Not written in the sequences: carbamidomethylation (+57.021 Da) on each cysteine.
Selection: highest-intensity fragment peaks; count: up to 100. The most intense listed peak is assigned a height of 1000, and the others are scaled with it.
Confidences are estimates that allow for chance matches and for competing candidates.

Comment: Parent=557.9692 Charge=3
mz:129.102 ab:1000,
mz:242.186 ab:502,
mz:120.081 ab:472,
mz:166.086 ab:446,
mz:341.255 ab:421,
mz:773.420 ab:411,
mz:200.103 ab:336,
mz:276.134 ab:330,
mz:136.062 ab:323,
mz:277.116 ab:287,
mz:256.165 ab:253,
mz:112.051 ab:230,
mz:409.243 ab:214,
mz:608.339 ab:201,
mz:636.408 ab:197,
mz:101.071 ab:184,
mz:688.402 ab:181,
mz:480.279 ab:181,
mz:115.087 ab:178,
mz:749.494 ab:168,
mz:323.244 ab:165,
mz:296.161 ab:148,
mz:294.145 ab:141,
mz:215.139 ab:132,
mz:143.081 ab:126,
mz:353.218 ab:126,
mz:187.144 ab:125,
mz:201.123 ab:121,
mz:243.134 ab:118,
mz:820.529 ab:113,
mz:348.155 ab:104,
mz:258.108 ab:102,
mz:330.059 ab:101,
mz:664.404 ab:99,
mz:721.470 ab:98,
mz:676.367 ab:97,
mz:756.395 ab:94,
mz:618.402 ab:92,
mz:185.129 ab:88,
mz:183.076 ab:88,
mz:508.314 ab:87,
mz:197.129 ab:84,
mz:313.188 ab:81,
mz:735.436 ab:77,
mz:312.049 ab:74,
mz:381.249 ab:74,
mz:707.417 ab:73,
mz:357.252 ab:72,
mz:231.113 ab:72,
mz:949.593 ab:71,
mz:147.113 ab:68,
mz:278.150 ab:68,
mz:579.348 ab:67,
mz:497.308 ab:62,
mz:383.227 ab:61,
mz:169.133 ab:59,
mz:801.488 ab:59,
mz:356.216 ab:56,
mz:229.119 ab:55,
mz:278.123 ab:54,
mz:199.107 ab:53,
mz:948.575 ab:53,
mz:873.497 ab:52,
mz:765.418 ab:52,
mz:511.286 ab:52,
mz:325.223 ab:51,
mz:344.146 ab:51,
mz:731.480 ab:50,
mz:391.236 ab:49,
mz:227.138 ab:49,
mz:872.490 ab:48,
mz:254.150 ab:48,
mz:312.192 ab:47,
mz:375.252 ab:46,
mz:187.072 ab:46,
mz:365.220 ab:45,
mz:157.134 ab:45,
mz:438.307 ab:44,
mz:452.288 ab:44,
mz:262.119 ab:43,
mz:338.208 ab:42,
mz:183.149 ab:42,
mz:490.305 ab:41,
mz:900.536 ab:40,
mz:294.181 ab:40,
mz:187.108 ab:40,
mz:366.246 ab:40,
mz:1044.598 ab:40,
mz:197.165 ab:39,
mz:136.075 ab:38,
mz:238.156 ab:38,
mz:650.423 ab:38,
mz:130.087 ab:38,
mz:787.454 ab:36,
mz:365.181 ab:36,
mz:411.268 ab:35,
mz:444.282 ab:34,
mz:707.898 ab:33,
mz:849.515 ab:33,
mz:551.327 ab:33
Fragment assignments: 115.087 a2; 120.081 immonium F; 129.102 y1-H2O; 130.087 y1-NH3; 143.081 b2; 147.113 y1; 242.186 y2-H2O; 258.108 b3; 357.252 y3; 444.282 y4; 688.402 y6; 707.898 y13^2; 765.418 y14^2; 801.488 y7
Proposed sequence: AADLDAADKLPFSPIK, 0.90
PTMs: none
Precursor error: -1.3 ppm
Matched intensity: 25%
Bonds covered: 7 of 15
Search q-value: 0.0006
Organism: Saccharomyces cerevisiae
Precursor neutral mass: 1670.886 Da
Stretches of unproven order: L4-K9, P11-F12, P14-I15

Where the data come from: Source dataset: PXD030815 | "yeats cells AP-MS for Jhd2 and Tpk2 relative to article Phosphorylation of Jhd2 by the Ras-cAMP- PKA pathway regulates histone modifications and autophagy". The sample was taken from Saccharomyces cerevisiae. Digested with trypsin. Fragmentation: HCD; instrument: Q Exactive HF.